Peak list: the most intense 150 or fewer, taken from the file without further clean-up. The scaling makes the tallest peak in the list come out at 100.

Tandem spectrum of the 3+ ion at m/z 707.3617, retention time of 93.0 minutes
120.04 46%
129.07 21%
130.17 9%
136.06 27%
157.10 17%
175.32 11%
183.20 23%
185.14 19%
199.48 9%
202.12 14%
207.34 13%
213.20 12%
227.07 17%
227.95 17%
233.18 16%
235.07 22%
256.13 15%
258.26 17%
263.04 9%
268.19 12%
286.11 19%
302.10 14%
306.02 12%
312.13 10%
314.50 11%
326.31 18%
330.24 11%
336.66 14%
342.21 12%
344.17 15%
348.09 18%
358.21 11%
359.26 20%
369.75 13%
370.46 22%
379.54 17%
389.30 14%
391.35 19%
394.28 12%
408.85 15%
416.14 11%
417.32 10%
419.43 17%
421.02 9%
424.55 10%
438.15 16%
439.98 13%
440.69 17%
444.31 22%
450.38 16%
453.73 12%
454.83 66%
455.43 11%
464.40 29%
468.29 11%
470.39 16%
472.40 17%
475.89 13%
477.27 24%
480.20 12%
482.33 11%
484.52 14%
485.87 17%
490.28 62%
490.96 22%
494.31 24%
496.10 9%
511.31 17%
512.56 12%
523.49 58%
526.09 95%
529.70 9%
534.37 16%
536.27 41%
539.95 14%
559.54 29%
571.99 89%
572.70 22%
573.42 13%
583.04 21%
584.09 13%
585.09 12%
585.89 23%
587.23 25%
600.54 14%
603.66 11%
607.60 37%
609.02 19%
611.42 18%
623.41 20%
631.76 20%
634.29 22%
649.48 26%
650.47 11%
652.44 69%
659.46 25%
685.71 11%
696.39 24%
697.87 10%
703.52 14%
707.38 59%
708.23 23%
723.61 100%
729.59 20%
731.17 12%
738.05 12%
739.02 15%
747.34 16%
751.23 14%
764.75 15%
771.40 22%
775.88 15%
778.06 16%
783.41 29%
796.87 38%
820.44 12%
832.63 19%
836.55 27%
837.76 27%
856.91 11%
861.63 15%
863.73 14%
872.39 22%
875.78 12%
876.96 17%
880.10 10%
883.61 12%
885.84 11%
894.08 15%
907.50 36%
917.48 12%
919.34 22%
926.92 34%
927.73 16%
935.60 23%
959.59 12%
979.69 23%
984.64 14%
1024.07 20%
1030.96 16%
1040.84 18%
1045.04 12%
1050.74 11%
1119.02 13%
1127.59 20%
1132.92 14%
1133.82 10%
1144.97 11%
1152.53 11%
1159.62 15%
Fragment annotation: 175.32 = y1 +R, 523.49 = y4 +GYQ, 652.44 = y5 +E, 723.61 = y6 +A, 836.55 = y7 +L, 907.50 = y8 +A, 536.27 = b10++, 571.99 = b11++ +A, 607.60 = b12++ +A
Ranked matches:
1. YAPIDATPEIAAALAEGYQR | 0.90
PTMs: none
Chemical formula: C95H146N24O31
Calculated monoisotopic mass: 2119.0586 Da
Intensity explained: 16%
Stretches of unproven order: Y1-I10, G17-Q19

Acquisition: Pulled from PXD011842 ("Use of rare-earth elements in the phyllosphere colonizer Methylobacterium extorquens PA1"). Organism(s): Methylorubrum extorquens PA1. Recorded for this sample: strain: PA1; material: bacterial cells. Enzyme used for proteolysis: trypsin. For these measurements the instrument was Orbitrap Fusion and fragmentation was done by HCD. Fragment masses are of low resolution, good to about 0.5 m/z.